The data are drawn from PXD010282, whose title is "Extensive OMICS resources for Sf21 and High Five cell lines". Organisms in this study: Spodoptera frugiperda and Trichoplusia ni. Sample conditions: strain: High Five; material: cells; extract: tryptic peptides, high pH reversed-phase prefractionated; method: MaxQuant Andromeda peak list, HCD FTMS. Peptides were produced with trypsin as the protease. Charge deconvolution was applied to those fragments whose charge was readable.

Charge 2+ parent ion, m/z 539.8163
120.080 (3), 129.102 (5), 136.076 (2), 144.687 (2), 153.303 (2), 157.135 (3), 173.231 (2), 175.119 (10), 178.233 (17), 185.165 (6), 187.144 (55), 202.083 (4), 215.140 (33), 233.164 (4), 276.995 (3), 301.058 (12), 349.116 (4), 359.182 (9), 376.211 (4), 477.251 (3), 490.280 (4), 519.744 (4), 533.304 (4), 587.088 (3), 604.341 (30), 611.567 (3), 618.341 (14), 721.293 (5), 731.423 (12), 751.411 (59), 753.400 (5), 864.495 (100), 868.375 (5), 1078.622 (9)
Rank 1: TIIFAETKR
Conf.: high, 99%
Other contenders: n/a
Modifications: none
Formula: C49H83N13O14
Explained intensity: 70%
Precursor neutral mass: 1077.618 Da
Explained peaks: [(175.12, "y1"), (533.30, "y4"), (604.34, "y5"), (751.41, "y6"), (376.21, "y6²⁺"), (864.50, "y7"), (215.14, "b2"), (187.14, "a2"), (1078.62, "prec"), (120.08, "imm F")]